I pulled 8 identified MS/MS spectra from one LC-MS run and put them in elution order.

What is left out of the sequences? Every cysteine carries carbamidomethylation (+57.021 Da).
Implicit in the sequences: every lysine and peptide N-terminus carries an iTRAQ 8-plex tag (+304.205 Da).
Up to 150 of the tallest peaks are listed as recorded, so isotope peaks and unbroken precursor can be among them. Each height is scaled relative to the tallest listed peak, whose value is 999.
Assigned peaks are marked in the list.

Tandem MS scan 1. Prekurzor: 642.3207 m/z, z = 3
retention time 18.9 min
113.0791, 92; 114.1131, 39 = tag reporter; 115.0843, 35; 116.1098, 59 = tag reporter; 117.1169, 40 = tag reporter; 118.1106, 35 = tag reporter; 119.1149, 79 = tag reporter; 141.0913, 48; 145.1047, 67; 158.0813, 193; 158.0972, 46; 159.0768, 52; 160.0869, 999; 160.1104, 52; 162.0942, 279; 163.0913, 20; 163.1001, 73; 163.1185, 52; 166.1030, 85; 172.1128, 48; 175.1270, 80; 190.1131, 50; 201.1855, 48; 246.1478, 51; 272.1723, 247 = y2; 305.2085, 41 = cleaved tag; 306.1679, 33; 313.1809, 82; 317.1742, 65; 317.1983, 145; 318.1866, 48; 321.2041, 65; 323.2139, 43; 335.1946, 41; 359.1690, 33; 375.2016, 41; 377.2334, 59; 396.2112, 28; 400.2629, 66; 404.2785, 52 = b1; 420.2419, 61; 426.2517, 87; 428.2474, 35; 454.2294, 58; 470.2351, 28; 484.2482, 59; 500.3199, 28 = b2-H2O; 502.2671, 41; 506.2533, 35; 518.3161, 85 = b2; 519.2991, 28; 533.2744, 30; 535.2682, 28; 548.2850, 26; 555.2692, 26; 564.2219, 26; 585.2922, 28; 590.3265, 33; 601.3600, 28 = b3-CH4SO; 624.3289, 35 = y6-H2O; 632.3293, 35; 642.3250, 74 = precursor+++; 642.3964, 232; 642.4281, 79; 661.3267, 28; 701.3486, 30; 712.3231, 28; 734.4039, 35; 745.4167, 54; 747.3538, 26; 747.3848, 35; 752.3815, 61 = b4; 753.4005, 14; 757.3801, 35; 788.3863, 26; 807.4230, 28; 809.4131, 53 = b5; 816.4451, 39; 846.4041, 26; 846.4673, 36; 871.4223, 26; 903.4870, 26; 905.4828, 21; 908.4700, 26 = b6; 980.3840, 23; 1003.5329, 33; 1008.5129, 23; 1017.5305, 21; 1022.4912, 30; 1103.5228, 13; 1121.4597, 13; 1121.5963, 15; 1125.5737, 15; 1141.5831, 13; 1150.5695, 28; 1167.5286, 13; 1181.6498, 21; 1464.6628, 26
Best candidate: VNM[+15.9949]SGVSSSNGVVDPR
Match confidence: fairly confident
Lower-ranked matches: none

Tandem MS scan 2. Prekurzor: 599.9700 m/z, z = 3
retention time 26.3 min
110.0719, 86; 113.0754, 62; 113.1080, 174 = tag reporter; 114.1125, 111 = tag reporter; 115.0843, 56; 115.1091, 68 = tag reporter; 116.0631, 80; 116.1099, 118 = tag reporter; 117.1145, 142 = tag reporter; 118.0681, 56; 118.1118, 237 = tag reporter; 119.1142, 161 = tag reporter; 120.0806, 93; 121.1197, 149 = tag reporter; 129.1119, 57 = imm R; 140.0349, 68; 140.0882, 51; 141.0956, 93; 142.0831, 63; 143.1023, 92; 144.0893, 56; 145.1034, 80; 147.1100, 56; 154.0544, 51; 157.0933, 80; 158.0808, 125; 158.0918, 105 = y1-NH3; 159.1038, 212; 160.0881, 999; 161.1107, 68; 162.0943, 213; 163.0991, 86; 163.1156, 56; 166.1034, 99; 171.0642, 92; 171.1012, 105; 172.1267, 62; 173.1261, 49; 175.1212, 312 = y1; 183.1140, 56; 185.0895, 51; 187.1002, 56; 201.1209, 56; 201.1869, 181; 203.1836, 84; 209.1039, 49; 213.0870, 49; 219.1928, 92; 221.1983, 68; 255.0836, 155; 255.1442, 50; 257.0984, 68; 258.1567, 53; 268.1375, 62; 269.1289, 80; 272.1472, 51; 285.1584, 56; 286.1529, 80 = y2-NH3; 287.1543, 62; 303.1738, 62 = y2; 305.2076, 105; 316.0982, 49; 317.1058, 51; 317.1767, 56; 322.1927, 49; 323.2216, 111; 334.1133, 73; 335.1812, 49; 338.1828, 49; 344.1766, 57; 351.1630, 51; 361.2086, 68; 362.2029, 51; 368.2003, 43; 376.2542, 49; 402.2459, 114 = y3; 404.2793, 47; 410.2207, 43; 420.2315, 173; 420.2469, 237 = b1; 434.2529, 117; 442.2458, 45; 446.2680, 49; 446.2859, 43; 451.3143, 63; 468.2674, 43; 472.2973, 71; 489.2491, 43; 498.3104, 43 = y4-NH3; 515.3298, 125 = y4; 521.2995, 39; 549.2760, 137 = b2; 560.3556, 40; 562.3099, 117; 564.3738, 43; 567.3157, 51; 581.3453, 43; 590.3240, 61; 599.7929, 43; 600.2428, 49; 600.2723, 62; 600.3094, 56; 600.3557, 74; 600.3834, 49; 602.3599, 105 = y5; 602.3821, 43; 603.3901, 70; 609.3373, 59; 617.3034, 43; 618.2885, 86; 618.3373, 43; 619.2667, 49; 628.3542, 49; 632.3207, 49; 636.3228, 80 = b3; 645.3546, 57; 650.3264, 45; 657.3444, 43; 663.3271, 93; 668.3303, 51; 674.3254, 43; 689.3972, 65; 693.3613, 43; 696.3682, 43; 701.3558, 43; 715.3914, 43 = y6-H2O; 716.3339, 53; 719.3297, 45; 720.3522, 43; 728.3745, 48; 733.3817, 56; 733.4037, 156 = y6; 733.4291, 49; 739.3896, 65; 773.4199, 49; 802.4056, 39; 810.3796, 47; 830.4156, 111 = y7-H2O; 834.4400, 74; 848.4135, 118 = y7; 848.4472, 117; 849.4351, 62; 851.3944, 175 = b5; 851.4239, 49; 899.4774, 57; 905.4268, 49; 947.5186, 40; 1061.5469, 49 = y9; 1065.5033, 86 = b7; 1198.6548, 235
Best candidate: DESTNVDMSLVQR
Match confidence: confident
Lower-ranked matches: none

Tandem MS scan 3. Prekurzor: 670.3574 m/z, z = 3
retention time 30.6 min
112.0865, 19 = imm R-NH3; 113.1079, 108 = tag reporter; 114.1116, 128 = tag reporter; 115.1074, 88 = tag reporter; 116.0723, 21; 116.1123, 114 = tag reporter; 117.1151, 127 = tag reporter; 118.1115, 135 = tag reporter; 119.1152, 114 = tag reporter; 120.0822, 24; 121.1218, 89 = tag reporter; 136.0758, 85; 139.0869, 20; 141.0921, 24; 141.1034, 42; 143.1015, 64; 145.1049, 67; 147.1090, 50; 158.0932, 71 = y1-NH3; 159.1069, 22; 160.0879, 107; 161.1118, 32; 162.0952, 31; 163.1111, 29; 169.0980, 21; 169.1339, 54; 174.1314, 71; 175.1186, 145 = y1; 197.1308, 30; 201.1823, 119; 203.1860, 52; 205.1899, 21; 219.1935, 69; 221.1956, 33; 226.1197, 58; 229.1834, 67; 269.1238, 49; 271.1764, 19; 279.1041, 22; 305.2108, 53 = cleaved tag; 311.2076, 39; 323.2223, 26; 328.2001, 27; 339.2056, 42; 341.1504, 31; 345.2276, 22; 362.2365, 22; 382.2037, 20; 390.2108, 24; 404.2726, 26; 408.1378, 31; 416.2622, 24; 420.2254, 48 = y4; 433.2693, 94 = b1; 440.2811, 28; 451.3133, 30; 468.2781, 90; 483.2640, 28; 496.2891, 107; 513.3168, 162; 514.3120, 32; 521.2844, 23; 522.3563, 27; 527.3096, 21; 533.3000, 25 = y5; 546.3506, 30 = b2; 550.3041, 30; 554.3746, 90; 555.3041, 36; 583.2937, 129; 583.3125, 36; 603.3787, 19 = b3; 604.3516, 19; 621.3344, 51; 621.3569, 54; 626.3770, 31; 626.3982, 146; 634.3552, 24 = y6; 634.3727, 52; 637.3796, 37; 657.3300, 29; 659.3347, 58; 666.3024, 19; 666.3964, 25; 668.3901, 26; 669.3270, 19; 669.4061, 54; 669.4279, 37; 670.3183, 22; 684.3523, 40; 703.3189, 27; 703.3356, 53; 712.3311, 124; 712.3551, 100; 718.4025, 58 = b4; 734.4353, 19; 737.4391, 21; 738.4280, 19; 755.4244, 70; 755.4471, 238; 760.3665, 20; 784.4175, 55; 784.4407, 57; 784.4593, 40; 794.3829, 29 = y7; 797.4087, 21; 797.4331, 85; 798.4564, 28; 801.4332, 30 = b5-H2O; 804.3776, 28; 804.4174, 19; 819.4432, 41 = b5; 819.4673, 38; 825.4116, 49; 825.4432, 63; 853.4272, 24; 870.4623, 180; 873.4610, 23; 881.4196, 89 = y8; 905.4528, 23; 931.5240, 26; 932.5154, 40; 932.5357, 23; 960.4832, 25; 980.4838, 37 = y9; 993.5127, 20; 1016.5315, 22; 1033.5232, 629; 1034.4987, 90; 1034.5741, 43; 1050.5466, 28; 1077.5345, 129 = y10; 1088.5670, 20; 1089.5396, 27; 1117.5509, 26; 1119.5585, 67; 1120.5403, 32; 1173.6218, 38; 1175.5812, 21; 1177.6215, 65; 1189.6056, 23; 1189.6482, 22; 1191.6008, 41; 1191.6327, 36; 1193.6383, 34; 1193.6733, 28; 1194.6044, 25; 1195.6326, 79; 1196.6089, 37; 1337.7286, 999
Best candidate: QIGDTLPVSCTISASR
Match confidence: fairly confident
Lower-ranked matches: none

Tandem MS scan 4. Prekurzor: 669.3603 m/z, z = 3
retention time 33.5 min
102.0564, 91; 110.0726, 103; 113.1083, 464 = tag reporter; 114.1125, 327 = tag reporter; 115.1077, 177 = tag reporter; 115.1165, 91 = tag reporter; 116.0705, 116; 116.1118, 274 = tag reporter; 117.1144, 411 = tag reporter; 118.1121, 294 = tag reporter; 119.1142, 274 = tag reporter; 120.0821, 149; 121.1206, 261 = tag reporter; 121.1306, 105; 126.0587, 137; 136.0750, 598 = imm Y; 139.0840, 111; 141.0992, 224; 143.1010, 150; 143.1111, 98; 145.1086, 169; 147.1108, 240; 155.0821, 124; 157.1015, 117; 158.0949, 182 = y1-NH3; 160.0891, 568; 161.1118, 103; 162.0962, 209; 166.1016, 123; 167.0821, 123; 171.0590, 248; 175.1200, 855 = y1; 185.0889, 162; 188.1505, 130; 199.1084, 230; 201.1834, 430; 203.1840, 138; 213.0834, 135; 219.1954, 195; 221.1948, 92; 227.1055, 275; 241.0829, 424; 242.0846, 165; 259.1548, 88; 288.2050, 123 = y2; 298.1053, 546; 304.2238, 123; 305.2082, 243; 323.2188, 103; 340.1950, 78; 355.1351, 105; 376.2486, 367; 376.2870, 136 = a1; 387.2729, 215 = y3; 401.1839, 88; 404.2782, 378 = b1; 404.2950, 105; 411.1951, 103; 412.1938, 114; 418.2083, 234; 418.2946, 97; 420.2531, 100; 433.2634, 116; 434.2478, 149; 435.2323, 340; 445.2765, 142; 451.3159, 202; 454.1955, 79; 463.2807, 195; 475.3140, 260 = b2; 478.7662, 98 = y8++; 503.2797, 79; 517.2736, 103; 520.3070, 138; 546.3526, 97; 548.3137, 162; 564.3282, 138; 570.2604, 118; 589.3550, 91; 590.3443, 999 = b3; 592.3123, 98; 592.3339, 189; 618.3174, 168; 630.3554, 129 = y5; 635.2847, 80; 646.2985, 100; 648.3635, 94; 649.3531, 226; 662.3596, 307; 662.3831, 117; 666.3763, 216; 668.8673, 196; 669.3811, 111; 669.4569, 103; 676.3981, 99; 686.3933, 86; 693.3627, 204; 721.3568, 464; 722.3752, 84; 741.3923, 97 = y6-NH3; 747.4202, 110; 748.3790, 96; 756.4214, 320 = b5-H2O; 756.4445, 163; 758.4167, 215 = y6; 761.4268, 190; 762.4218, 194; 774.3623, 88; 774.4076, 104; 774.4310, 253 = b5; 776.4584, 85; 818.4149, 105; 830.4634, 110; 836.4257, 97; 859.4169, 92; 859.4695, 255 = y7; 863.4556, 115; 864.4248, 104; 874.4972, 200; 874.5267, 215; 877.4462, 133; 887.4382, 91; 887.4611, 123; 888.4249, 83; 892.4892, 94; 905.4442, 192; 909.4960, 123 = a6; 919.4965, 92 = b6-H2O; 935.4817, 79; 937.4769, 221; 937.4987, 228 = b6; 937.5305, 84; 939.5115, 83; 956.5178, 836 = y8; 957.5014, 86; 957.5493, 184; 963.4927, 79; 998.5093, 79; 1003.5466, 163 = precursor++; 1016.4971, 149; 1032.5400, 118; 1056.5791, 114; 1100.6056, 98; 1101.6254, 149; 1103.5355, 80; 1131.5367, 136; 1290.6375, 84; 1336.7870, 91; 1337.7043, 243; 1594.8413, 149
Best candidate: VADPSYLPTQQDVLR
Match confidence: confident
Lower-ranked matches: none

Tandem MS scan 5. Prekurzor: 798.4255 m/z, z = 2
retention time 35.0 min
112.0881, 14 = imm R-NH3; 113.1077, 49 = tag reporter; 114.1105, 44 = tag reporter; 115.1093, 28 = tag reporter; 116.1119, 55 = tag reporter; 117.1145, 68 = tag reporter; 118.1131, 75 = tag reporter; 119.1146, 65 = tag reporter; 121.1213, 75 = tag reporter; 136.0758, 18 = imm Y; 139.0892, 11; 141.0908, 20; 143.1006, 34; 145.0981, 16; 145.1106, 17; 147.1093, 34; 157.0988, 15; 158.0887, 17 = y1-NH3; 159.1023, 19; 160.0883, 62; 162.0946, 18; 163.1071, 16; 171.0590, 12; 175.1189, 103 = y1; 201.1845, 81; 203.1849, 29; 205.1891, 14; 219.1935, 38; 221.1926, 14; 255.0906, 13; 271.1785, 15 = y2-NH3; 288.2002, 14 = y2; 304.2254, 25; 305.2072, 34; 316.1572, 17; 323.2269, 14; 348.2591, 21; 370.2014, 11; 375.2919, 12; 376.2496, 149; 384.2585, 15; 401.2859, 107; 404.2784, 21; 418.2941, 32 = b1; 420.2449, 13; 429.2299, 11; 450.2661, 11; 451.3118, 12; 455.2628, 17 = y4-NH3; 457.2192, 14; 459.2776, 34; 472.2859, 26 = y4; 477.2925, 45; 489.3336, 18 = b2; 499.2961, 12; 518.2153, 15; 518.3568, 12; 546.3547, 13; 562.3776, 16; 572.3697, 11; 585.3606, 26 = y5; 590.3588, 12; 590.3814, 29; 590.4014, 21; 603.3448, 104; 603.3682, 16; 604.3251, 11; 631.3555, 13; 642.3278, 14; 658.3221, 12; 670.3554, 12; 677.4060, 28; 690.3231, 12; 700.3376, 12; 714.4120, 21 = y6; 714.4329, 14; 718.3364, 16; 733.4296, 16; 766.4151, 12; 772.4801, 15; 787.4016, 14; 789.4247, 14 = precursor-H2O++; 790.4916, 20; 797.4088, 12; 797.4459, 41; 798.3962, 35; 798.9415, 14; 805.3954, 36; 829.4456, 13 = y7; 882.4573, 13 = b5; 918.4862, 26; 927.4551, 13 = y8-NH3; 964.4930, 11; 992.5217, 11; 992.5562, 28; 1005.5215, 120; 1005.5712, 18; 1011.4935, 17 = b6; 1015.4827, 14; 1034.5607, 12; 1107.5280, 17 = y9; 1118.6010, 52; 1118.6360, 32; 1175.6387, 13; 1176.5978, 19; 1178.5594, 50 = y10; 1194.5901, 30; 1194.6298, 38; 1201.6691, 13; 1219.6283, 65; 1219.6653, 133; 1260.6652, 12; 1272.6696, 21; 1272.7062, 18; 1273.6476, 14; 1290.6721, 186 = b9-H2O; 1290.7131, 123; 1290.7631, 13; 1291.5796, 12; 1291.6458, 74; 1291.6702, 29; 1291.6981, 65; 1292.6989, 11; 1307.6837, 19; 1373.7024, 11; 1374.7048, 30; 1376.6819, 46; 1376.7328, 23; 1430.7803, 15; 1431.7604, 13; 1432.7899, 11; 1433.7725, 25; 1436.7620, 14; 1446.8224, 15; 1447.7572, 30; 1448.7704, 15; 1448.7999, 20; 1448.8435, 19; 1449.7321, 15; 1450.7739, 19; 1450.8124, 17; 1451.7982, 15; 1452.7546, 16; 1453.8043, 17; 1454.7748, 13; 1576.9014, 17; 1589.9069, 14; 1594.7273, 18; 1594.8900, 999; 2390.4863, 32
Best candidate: LAYDDEIPSLR
Match confidence: fairly confident
Lower-ranked matches: none

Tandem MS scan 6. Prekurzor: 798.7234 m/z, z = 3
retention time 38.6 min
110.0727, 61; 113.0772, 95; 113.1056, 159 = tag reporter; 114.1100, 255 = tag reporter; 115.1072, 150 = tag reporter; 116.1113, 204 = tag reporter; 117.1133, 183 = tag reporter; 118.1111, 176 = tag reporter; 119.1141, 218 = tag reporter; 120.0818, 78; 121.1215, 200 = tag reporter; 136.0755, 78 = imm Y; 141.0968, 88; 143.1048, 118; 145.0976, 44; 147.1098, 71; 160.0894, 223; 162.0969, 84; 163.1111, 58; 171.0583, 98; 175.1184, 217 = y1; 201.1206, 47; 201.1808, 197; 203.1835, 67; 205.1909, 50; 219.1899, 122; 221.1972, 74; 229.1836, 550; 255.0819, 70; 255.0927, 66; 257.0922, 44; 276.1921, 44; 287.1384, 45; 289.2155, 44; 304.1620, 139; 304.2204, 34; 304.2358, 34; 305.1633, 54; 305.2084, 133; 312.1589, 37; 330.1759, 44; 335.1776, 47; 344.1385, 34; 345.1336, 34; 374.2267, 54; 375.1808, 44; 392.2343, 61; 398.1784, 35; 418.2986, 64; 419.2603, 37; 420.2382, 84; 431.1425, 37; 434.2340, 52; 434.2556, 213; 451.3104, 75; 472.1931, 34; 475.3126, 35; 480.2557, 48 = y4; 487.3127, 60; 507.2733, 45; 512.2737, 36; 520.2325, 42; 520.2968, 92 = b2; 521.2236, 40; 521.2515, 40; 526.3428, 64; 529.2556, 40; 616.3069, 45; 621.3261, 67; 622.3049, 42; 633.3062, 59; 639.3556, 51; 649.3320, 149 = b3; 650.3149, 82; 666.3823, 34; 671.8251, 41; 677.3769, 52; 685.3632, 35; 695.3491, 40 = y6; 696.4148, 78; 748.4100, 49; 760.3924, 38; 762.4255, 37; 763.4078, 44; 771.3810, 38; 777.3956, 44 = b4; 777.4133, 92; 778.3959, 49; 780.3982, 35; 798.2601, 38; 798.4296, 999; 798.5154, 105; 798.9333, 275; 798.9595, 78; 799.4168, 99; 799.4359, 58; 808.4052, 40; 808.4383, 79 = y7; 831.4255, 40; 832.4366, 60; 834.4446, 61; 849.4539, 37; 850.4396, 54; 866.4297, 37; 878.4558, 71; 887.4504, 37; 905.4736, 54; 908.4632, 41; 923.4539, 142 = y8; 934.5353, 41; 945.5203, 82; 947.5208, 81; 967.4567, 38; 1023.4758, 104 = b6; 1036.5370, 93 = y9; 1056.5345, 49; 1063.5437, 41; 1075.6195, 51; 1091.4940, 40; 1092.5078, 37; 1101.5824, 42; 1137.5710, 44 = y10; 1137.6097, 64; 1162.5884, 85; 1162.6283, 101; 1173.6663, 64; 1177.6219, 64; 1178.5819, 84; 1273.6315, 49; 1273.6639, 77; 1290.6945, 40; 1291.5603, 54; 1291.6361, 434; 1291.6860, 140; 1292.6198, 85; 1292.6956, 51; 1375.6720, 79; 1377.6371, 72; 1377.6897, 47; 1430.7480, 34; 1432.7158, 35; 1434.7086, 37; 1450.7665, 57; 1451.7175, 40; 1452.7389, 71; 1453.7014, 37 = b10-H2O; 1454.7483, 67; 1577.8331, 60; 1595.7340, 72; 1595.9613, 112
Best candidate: SQEQMDSFTLDINTAYAR
Match confidence: fairly confident
Lower-ranked matches: none

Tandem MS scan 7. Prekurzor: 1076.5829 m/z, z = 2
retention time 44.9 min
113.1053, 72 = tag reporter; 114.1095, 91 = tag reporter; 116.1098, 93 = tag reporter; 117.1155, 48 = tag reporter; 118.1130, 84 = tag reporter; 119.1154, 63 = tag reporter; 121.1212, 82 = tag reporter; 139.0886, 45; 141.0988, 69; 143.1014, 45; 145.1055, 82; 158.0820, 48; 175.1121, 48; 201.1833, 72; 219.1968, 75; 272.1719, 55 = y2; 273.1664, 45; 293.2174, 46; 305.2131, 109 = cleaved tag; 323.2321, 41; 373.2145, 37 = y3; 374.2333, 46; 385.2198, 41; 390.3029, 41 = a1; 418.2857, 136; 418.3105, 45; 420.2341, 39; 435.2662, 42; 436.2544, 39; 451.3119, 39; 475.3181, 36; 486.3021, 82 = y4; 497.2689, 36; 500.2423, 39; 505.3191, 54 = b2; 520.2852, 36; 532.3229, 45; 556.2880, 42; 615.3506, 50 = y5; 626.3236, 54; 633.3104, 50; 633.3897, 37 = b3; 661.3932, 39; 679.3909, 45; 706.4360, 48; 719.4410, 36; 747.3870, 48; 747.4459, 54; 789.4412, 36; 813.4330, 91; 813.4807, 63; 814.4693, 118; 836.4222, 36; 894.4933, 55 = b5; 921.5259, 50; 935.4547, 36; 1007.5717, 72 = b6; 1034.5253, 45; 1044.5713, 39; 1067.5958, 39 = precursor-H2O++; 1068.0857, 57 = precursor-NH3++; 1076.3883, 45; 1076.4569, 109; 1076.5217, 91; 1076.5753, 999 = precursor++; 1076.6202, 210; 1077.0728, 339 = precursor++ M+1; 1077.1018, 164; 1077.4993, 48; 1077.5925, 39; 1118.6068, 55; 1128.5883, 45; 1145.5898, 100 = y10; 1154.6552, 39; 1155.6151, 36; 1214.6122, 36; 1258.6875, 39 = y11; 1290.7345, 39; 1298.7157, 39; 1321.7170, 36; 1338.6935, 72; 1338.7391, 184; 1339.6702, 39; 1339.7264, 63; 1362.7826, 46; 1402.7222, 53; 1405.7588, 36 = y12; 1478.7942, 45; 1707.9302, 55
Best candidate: ISQNFLSSINEEITPR
Match confidence: confident
Lower-ranked matches: none

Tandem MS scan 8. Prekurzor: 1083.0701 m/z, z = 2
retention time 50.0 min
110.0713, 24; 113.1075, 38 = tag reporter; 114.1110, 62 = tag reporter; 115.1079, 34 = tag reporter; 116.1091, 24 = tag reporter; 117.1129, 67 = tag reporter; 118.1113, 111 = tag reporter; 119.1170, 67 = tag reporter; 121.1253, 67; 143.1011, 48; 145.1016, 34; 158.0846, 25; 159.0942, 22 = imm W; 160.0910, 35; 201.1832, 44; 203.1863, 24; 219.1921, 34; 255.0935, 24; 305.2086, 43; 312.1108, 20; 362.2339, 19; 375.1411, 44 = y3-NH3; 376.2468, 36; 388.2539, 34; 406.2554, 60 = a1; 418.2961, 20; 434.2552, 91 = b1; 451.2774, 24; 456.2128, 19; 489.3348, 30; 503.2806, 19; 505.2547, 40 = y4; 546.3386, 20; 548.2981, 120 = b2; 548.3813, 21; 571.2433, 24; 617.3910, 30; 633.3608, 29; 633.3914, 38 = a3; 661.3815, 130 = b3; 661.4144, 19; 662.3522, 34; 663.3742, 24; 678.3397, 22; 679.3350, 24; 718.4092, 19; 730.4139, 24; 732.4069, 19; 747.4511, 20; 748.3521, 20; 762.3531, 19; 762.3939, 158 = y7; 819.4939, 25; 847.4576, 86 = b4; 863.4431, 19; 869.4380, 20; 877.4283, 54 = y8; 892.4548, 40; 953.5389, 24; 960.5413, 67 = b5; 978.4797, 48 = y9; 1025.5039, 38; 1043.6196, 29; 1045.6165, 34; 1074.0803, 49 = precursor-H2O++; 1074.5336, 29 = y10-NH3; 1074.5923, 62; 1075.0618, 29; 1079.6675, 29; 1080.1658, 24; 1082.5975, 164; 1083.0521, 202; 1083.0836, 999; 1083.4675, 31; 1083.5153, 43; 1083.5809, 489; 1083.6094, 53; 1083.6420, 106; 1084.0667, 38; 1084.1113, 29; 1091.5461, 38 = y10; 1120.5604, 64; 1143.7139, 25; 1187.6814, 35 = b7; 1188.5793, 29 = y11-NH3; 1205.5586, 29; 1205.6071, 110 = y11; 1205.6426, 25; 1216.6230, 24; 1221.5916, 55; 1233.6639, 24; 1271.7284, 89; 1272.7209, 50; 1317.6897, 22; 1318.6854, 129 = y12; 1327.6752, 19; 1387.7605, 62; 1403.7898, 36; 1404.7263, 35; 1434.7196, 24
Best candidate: ENLWLNLTDGSILCGR
Match confidence: confident
Lower-ranked matches: none

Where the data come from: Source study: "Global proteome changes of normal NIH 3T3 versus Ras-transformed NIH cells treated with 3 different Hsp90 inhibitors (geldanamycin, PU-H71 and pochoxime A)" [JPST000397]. Organism(s): Mus musculus. Experimental condition: material: cultured fibroblast cells; time: 24 h treatment; medium: DMEM with 10% fetal bovine serum; mixed in run: normal NIH-3T3 and Ras-transformed NIH-3T3 cells treated with vehicle (DMSO), geldanamycin, PU-H71 or pochoxime A. The sample was digested using trypsin. Spectra from TripleTOF 5600.